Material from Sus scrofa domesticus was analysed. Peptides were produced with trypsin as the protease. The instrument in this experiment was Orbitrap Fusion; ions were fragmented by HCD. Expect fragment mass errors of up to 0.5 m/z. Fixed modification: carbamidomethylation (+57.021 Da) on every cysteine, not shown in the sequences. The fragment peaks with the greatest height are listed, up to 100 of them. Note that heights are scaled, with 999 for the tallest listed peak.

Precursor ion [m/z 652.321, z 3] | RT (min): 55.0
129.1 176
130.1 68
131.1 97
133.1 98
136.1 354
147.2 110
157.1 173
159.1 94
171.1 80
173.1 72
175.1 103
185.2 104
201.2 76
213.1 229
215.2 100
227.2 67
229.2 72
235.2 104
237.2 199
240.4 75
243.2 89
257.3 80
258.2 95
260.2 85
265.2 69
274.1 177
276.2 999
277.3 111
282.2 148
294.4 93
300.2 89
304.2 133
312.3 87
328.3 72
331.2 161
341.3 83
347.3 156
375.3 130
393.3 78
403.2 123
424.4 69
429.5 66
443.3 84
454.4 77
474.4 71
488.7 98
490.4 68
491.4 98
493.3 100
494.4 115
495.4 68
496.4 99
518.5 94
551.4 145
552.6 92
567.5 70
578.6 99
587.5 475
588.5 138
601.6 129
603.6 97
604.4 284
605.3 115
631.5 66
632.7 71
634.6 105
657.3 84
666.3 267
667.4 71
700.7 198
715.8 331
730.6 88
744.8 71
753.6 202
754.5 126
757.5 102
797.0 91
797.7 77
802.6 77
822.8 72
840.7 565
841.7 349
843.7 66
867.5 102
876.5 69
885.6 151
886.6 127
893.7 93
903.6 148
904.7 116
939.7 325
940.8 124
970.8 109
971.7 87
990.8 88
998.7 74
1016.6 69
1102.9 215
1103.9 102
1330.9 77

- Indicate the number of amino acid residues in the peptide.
  Length: 18 residues.

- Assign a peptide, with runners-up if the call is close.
  - LCSENPDSIVSTTGFSIK (99%)

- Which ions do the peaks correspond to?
  m/z 147.2: y1
m/z 347.3: y3
m/z 494.4: y4
m/z 551.4: y5
m/z 276.2: y5 2+
m/z 753.6: y7
m/z 840.7: y8
m/z 939.7: y9
m/z 490.4: b4
m/z 604.4: b5
m/z 903.6: b8
m/z 1016.6: b9
m/z 998.7: b9-H2O
m/z 605.3: b5 iso1
m/z 754.5: y7 iso1
m/z 940.8: y9 iso1

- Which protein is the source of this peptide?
  ADP-ribosylation factor-like protein 15 (ARL15, A0A4X1SPE4), residues 71 to 88 (shared; other genes: 2).

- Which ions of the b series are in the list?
  b4, b5, b8 and b9.

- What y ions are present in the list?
  y1, y3, y4, y5, y7, y8 and y9.